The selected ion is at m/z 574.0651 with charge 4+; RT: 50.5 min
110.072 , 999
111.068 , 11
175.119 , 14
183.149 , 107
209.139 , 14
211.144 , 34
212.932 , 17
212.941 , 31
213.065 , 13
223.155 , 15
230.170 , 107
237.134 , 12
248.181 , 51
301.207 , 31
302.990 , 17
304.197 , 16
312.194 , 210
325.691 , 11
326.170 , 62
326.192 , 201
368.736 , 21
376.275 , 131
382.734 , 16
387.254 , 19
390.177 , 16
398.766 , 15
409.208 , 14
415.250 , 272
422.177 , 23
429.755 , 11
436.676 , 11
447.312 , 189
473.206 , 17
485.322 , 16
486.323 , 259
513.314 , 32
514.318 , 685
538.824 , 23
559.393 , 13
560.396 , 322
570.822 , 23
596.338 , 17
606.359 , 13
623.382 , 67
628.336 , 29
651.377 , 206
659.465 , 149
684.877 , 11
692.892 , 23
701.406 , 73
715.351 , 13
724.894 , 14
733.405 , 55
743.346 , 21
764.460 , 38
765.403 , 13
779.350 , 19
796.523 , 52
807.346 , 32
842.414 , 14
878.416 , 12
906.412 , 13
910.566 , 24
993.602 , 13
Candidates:
- (tmt)-ANVHIPIDM(ox)M(ox)NHVLAK(tmt): 99%
Molecular formula: C95[13C]8H171N25[15N]2O27S2; Theoretical neutral mass: 2292.2488 Da; Bond coverage: 11 of 15; Protein: Nebulin (NEB, F6U1P4); Position in protein: 5753-5768; Organism: Equus caballus; Precursor neutral mass: 2292.231 Da
Labelled peaks:
ion	m/z
H immonium	110.072
int. IP-CO	183.149
int. VH-CO	209.139
int. IP	211.144
tag ion	230.170
int. VH	237.134
b1	301.207
y6 3+	304.197
int. PID	326.170
b4 2+	326.192
y1	376.275
b5 2+	382.734
a2	387.254
y5 2+	398.766
b2	415.250
y2	447.312
int. PIDM(ox)	473.206
a3	486.323
b3	514.318
y3	560.396
a4	623.382
b4	651.377
y4	659.465
y11-CH4SO 2+	733.405
b5	764.460
y11 2+	765.403
y5	796.523
y6	910.566
y7-CH4SO	993.602

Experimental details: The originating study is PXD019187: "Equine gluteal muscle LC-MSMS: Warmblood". Source organism: Equus caballus. The sample: strain: Warmblood; material: gluteus medius muscle; mixed groups: myofibrillar myopathy and control horses in one TMT10 set; extract: RIPA buffer protein extract, tryptic peptides. Protease used: trypsin. Instrument = Q Exactive HF.